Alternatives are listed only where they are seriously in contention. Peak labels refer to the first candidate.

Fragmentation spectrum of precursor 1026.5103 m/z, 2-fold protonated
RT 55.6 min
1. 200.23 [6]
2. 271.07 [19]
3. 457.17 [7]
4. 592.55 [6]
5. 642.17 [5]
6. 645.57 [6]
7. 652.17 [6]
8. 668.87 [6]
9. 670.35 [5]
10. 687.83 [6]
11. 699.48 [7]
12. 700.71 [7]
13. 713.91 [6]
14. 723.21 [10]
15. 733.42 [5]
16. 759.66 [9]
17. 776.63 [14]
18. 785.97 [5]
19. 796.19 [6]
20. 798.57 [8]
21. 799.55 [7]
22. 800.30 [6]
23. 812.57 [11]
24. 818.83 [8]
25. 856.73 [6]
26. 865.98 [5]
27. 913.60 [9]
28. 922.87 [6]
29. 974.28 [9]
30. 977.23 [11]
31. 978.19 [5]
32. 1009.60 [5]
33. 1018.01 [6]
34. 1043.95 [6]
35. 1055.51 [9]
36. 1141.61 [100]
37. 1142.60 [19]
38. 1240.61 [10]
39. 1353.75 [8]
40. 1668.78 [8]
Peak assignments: 776.63: y8, 913.60: y9 +H, 1141.61: y11 +PM, 1240.61: y12 +V, 1353.75: y13 +L, 1668.78: y16 +ADE, 200.23: b2 +AQ, 271.07: b3 +A, 699.48: b7, 812.57: b8 +L, 1142.60: y11 M+1
Candidate peptides:
  AQALADELVPMHGEGSVTAR (0.90)
Calculated mass: 2051.0106 Da
Mass error: -2.2 ppm
Cleavages seen: 8 of 19
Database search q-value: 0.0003
Observed mass: 2051.006 Da
Order not fixed by the main ion series: A1-Q2, A5-E7, P10-M11, G13-R20

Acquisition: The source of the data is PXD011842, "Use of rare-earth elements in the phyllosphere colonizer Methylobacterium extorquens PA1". The sample was prepared from Methylorubrum extorquens PA1. The sample: strain: PA1; material: bacterial cells. The protein sample was treated with trypsin for digestion. The fragmentation method was HCD, and the measurements were made on Orbitrap Fusion. The fragment scans are low resolution (about ±0.5 m/z).